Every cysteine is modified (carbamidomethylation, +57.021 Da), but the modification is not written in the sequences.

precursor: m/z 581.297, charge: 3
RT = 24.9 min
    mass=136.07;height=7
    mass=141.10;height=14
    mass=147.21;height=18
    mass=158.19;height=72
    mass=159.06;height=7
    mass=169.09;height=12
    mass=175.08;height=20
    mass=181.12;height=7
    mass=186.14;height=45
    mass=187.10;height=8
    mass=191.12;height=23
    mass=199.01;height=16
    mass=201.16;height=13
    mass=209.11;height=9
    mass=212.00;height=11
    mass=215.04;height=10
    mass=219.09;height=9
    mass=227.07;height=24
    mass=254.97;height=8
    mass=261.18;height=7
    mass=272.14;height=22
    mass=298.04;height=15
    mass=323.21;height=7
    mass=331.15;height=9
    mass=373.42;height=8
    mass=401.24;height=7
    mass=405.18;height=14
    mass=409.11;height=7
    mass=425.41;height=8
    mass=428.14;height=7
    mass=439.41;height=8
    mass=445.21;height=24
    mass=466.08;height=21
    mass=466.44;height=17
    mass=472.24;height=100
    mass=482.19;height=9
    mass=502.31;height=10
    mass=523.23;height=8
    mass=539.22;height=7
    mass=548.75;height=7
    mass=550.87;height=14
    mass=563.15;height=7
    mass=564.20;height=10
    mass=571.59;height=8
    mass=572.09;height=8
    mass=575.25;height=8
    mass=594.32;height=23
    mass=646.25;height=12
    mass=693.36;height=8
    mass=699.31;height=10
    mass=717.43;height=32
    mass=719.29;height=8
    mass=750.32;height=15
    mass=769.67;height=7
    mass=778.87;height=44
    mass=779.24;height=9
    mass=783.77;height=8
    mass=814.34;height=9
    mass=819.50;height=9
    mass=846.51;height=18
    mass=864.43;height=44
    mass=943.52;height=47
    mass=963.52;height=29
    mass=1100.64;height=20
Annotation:
a2+: 158.19
b2+: 186.14
y16++: 778.87
y8+: 864.43
y9+: 963.52
y5+: 594.32
y2+: 272.14
y10+: 1100.64
y1+: 175.08
y8-H2O+: 846.51
b11-H2O++ or y4+: 466.44
y15++: 750.32
y10++: 550.87
b2-NH3+: 169.09
a3+: 215.04
y9++: 482.19
y17++: 814.34
y13++: 693.36
y3+: 409.11
Candidates, best first:
1) NAGGGTALHVAAQQGHPR: firm, 99%
PTMs: none
Elemental formula: C72H116N28O23
Calculated monoisotopic mass: 1740.8768 Da
Share of listed intensity explained: 41%
Protein: Uncharacterized protein (AB1Y20_008341, A0AB34ITX1)
Taxon: Prymnesium parvum
Measured neutral mass: 1740.869 Da
Order taken from the database: T6-L8, A11-Q13, Q14-G15

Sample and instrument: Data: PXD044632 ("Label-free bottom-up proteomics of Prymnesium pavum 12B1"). Taxon: Prymnesium parvum. Sample details: strain: 12B1; material: lyophilized cell pellet; extract: tryptic peptides (urea/SDS lysate). Enzymatic digestion was performed using trypsin. The spectra come from Orbitrap Fusion, and fragmentation was by HCD. Low-resolution MS/MS; allow 0.5 m/z on fragment masses.